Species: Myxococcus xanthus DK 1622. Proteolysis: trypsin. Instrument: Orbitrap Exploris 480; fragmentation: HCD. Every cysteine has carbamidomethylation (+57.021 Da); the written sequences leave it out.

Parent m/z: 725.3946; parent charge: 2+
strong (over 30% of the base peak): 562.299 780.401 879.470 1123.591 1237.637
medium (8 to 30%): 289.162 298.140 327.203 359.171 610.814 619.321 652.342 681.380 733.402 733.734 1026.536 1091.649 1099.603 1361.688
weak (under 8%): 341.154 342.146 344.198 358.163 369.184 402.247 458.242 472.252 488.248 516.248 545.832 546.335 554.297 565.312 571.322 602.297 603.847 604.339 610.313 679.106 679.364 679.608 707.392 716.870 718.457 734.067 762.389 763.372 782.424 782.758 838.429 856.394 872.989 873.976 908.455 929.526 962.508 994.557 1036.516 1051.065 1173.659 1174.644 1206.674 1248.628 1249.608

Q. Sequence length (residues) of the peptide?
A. It has 13 residues.

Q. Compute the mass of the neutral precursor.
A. 1448.775 Da; that is (m/z − 1.00728) times 2.

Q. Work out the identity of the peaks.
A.
289.162: y3 +GGR
402.247: y4 +L
565.312: y5 +Y
652.342: y6 +S
780.401: y7 +Q
879.470: y8 +V
1026.536: y9 +F
1123.591: y10 +P
562.299: y10^2
1237.637: y11 +N
619.321: y11^2
327.203: b3 +VIN
571.322: b5 +PF
762.389: y7-18
763.372: y7-17
610.313: y11-18^2
554.297: b5-17
344.198: internal-PFV
359.171: internal-NPF
458.242: internal-NPFV
610.814: y11-18^2 M+1

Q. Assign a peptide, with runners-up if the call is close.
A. VINPFVQSYLGGR (confidence 99%)

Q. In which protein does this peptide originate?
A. tRNA-specific 2-thiouridylase MnmA (mnmA, Q1D6N0), residues 79 to 91.

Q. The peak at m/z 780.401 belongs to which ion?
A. The peak at m/z 780.401 comes from y7, that is, the last 7 residues (QSYLGGR), charge 1+.